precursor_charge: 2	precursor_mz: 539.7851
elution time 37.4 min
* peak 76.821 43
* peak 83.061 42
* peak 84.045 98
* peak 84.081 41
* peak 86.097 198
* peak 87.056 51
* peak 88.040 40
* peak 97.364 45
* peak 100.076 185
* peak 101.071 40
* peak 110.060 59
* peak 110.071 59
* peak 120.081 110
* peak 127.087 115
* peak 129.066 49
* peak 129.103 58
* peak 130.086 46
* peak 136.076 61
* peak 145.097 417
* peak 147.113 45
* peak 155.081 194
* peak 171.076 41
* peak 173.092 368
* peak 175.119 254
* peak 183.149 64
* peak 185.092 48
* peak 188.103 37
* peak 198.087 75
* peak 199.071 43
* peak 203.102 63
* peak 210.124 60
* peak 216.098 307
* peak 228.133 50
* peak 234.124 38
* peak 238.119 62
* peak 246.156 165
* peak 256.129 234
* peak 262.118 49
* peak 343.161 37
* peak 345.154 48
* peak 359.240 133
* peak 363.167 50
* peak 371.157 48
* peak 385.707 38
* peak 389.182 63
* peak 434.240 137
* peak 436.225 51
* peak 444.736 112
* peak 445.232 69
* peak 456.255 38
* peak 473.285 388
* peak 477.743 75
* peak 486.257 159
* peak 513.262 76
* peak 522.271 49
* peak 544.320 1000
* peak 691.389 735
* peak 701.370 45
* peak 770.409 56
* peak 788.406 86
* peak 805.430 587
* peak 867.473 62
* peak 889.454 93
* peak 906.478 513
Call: ATTNFANLAR
Reliability: 0.99
Monoisotopic mass: 1077.5567 Da
Explained intensity: 75%
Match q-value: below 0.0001
From protein: DUF1852 domain-containing protein (Pden_1354, A1B1R2)
Protein positions: 26-35
Taxon: Paracoccus denitrificans
Residues the ladder does not order: A1-T2
Fragment ions: 86.10 is Imm-L/I; 87.06 is Imm-N; 120.08 is Imm-F; 145.10 is a2; 155.08 is b2-18; 173.09 is b2; 175.12 is y1; 185.09 is int(TT-18); 188.10 is int(TN-28); 198.09 is int(TN-18); 203.10 is int(TT); 216.10 is int(TN); 228.13 is int(NL); 234.12 is int(NF-28); 246.16 is y2; 256.13 is b3-18; 262.12 is int(NF); 345.15 is int(TNF-18); 359.24 is y3; 363.17 is int(TNF); 371.16 is b4-17; 444.74 is y8-18(2+); 445.23 is y8-17(2+); 456.26 is y4-17; 473.29 is y4; 544.32 is y5; 691.39 is y6; 788.41 is y7-17; 805.43 is y7; 889.45 is y8-17; 906.48 is y8

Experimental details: The sample was sourced from Paracoccus denitrificans SD1. Experimental condition: material: cells. Protease for the digest: trypsin. Which instrument and fragmentation? Orbitrap Exploris 480 and HCD.